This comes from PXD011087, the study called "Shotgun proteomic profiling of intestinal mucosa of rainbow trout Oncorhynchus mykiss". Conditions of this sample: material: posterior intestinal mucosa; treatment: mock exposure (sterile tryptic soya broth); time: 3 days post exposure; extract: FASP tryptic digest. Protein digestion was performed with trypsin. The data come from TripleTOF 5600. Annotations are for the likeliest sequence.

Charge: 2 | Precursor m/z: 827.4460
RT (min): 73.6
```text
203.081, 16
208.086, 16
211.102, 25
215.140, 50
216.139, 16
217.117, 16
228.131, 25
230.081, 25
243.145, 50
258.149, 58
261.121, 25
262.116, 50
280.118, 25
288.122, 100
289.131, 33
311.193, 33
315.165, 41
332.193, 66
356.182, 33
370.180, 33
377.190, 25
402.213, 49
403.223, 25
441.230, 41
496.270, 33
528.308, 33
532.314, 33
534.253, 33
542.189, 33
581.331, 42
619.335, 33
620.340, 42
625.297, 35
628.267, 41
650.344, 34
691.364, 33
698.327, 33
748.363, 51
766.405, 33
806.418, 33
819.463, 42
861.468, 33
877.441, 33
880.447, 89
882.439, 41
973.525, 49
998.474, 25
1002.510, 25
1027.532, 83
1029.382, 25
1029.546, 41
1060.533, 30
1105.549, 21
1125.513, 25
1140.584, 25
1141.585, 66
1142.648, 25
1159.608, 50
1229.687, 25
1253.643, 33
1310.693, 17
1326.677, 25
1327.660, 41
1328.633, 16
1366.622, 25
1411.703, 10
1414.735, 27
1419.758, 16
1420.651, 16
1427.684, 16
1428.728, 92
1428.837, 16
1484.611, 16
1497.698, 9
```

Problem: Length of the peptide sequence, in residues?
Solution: It has 15 residues.

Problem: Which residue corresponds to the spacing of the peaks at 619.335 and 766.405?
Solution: The interval measures 147.070 and matches phenylalanine (F), residue mass 147.068.

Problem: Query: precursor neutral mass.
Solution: 1652.877 Da, the result of (m/z minus 1.00728) times 2.

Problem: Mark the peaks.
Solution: y3-NH3 315.17, y3 332.19, b5-H2O 496.27, y5 532.31, y6 619.34, y7 766.41, y8 880.45, y9 1027.53, b10-NH3 1105.55, y10 1140.58, y12 1326.68

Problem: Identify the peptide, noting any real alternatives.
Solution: LLTGELFNFSSLQGK
Estimated probability: 99%

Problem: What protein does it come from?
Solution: Glutathione peroxidase 1 (gpx1, A0ACD6B706), residues 14 to 28 (not unique: other genes encoding it, 1).